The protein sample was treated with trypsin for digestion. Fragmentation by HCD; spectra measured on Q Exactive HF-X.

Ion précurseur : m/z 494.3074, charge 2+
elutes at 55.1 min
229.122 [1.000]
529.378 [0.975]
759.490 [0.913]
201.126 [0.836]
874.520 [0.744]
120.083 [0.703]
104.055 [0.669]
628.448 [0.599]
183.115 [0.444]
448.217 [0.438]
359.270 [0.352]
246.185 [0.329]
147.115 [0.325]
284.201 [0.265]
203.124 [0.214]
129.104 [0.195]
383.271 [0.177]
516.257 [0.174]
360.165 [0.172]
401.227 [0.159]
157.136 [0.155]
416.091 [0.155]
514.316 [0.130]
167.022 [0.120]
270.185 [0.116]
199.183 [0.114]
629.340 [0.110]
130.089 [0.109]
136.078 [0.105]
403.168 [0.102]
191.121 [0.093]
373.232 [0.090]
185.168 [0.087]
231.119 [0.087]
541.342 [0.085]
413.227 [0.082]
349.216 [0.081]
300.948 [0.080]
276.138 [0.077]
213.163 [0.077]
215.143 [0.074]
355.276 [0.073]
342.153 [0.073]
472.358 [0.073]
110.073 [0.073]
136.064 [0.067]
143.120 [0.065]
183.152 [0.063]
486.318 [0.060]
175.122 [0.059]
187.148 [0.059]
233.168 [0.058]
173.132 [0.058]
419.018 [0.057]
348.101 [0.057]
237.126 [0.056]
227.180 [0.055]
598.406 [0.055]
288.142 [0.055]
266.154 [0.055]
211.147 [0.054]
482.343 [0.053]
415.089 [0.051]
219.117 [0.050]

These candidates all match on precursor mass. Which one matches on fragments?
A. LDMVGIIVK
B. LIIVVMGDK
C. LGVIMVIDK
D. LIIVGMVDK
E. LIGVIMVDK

Candidate A.

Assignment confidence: very high, 99%
Peak labels: 147.115 -> y1; 246.185 -> y2; 359.270 -> y3; 472.358 -> y4; 529.378 -> y5; 628.448 -> y6; 759.490 -> y7; 874.520 -> y8; 229.122 -> b2; 360.165 -> b3; 516.257 -> b5; 629.340 -> b6; 129.104 -> y1-18; 130.089 -> y1-17; 342.153 -> b3-18; 201.126 -> a2; 185.168 -> internal IV-28; 199.183 -> internal II-28; 203.124 -> internal MV-28; 213.163 -> internal IV; 227.180 -> internal II; 231.119 -> internal MV; 270.185 -> internal VGI; 284.201 -> internal GII; 288.142 -> internal MVG; 383.271 -> internal VGII; 401.227 -> internal MVGI; 403.168 -> internal DMVG; 104.055 -> immonium M